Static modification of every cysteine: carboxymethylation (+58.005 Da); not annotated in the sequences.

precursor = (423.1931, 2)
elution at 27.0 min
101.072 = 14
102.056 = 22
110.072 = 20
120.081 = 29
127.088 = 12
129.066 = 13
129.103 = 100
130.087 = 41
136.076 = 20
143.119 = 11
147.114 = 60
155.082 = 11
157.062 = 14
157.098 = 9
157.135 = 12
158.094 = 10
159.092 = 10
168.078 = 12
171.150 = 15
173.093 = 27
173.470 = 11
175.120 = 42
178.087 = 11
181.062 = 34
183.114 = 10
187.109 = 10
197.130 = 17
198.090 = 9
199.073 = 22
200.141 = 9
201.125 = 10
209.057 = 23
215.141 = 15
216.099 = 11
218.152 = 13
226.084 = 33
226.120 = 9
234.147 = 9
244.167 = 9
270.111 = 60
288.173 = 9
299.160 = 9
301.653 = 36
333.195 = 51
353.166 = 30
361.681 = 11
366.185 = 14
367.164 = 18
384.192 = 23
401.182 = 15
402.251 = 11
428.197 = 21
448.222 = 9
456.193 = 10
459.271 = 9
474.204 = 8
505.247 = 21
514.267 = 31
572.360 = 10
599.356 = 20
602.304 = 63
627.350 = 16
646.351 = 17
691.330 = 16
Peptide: ENPGDWK
Certainty: 0.99
Elemental formula: C37H52N10O13 | Calculated monoisotopic mass: 844.3715 Da | Error: +0.1 ppm | Intensity explained: 40% | Bonds covered: 5 of 6 | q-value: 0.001 | Protein: Rho GTPase-activating protein 25 (Arhgap25, Q8BYW1) | Measured neutral mass: 844.372 Da | Order not fixed by the main ion series: E1-N2
Fragment annotation: 147.114 is y1, 333.195 is y2, 448.222 is y3, 505.247 is y4, 602.304 is y5, 301.653 is y5++, 129.103 is y1-H2O, 130.087 is y1-NH3, 226.084 is b2-H2O, 102.056 is a1, 216.099 is a2, 270.111 is int. PGD, 456.193 is int. PGDW, 159.092 is immonium W

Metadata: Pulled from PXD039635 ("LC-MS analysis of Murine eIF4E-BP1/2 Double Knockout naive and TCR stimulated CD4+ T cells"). Derived from Mus musculus. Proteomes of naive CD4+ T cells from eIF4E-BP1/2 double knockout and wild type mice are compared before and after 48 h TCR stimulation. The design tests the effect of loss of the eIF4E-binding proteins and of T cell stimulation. Conditions of this sample: material: CD4+ T cells. Protein digestion was performed with trypsin. Measurements were performed with Orbitrap Fusion as the instrument.